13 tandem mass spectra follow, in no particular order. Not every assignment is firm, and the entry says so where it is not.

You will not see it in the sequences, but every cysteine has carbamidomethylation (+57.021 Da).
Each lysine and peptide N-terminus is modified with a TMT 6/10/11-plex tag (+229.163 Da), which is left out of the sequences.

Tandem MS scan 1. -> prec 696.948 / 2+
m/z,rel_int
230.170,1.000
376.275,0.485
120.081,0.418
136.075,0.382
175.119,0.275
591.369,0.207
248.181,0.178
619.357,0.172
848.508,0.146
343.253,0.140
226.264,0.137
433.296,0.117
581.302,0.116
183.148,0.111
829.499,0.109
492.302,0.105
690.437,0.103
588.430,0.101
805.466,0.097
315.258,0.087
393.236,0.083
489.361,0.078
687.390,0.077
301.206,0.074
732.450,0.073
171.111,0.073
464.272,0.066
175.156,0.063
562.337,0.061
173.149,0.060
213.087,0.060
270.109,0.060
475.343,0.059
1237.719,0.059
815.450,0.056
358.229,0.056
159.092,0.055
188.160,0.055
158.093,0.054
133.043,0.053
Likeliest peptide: none found
Observed mass: 1391.881 Da

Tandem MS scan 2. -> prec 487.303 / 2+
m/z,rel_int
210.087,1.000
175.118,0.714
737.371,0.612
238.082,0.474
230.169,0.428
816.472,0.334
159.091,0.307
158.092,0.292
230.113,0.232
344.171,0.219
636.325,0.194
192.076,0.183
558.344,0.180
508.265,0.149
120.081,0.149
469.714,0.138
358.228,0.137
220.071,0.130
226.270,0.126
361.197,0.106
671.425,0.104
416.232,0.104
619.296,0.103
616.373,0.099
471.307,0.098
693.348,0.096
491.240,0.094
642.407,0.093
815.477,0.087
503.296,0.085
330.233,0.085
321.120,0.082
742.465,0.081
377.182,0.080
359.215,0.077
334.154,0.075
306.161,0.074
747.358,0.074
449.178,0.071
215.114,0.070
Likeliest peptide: QLSLAGR (prob. 85%)
Explained intensity: 30%; Observed mass: 972.591 Da
Ions assigned:
- y1-NH3, 158.092
- y1, 175.118
- y2-NH3, 215.114
- intact tag, 230.169
- a1, 330.233
- b1, 358.228
- b2, 471.307
- y5, 503.296
- b3, 558.344
- y6, 616.373
- b4, 671.425
- b5, 742.465

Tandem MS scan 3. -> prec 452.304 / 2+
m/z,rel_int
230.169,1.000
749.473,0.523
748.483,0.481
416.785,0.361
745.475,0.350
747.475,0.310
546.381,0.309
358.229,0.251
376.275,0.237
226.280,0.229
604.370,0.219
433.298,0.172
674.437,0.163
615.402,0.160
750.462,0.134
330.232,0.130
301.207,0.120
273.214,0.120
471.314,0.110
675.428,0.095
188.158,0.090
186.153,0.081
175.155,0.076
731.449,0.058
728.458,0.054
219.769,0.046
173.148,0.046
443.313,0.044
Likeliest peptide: unidentified
Observed mass: 902.593 Da

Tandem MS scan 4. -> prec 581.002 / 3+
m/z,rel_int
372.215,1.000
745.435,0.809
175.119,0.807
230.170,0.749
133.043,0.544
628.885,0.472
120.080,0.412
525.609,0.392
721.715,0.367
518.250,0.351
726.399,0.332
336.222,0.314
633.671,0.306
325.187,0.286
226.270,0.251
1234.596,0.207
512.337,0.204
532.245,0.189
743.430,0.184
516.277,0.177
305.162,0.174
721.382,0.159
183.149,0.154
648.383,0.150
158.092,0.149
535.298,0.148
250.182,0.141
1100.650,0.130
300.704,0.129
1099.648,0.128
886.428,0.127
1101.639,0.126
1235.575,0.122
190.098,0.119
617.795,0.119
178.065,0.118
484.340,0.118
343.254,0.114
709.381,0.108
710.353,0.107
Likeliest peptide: no confident match
Observed mass: 1739.984 Da

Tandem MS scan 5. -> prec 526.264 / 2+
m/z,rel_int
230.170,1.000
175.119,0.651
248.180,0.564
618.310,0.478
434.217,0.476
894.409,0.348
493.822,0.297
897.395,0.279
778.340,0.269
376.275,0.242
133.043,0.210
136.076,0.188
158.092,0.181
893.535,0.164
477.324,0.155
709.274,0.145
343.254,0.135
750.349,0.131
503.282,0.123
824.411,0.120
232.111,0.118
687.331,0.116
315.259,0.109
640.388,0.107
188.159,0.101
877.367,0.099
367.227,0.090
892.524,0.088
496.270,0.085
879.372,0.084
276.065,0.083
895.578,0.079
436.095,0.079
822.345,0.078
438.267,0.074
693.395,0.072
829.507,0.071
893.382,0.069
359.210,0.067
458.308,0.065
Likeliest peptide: none found
Observed mass: 1050.513 Da

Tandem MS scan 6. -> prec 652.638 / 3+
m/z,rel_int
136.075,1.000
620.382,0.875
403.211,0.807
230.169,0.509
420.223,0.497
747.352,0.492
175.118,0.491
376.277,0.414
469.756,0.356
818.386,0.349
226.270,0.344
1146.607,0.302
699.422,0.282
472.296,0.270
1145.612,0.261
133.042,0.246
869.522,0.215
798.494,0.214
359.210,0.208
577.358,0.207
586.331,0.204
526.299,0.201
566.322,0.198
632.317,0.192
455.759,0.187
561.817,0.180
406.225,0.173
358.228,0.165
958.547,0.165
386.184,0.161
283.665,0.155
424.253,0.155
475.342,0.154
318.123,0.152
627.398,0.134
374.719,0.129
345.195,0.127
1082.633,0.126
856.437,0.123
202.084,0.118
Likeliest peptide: unassigned
Observed mass: 1954.892 Da

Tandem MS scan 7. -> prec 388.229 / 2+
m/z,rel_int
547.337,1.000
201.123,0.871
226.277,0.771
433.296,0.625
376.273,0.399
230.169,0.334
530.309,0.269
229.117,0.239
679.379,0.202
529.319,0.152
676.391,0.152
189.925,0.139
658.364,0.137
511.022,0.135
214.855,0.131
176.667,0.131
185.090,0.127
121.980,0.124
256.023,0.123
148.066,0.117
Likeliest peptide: not identified
Observed mass: 774.443 Da

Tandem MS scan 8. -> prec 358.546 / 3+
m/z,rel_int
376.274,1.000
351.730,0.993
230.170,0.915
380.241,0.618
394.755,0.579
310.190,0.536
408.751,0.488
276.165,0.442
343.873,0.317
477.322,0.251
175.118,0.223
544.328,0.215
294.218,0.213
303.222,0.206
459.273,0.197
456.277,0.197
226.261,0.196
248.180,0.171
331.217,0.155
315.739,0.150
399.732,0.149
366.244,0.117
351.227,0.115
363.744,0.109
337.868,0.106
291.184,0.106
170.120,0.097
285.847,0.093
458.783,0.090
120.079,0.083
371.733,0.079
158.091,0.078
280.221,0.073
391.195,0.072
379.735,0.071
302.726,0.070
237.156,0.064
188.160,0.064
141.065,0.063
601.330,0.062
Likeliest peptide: SRPLDTR (prob. 65%)
Observed mass: 1072.616 Da
Ions assigned:
- y1-NH3, 158.091
- y1, 175.118
- intact tag, 230.170
- b2(2+), 237.156
- y2, 276.165
- y3, 391.195
- b5(2+), 399.732
- b2-NH3, 456.277
- y5, 601.330

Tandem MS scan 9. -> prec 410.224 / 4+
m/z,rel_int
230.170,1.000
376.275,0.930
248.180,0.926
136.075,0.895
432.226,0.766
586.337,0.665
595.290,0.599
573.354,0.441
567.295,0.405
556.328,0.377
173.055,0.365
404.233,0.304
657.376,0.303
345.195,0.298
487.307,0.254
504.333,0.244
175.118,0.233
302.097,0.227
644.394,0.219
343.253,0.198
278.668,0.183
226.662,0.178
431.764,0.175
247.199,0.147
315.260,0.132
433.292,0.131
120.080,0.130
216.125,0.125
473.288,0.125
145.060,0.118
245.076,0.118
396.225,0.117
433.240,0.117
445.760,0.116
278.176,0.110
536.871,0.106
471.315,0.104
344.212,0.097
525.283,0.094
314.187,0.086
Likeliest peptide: no confident match
Observed mass: 1636.867 Da

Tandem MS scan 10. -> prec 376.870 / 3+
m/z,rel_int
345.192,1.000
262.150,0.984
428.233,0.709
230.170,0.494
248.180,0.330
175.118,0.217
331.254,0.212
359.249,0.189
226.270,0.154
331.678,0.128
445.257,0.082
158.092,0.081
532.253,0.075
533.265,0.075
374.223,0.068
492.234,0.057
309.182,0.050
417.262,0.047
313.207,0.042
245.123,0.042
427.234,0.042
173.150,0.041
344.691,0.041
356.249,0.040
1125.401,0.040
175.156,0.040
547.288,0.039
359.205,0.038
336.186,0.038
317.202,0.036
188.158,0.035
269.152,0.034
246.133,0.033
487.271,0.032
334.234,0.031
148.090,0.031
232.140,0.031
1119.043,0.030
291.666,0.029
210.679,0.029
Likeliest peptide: SQHSTPSR (prob. 70%)
Observed mass: 1127.588 Da
Ions assigned:
- y1-NH3, 158.092
- y1, 175.118
- intact tag, 230.170
- y2-NH3, 245.123
- y2, 262.150
- b3(2+), 291.666
- b1, 317.202
- y3, 359.205
- a2, 417.262
- b2-NH3, 428.233
- b2, 445.257
- y5, 547.288

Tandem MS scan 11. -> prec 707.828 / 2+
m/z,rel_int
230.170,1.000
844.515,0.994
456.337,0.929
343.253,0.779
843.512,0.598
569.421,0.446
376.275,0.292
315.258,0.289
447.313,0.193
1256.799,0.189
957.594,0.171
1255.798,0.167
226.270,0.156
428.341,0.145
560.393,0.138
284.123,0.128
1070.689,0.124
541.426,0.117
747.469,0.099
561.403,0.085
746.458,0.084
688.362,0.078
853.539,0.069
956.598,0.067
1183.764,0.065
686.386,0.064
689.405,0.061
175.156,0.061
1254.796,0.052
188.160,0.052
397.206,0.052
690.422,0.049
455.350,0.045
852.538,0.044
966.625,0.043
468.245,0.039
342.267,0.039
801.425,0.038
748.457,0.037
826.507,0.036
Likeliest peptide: unknown
Observed mass: 1413.641 Da

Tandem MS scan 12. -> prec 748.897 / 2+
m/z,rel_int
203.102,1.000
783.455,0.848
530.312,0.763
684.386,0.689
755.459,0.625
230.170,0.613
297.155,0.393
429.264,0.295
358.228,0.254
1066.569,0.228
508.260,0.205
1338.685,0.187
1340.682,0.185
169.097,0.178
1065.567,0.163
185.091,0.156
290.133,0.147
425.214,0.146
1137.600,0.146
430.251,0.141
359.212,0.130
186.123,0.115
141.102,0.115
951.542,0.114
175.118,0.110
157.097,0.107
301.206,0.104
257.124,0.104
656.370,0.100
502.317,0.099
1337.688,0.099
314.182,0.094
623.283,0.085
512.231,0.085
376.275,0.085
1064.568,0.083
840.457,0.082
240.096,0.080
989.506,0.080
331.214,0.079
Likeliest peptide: unassigned
Observed mass: 1495.779 Da

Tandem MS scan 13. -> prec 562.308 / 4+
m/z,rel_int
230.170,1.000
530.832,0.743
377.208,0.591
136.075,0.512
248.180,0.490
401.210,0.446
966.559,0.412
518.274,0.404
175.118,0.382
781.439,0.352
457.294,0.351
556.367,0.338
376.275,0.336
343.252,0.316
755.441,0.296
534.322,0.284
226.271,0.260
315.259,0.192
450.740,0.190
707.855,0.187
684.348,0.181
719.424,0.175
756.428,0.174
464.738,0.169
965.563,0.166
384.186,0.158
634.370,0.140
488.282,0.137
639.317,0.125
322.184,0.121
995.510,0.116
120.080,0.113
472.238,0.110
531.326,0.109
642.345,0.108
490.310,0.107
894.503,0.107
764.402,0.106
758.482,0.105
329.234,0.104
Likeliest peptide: no peptide assigned
Observed mass: 2245.203 Da

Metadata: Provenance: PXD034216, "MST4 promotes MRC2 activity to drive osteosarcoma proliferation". The sample derives from Homo sapiens. Conditions of this sample: strain: SaOS-2; material: osteosarcoma cells; tmt mix: MST4 overexpression and empty vector control, three replicates each. Digestion enzyme: trypsin. Acquisition: HCD on Orbitrap Fusion.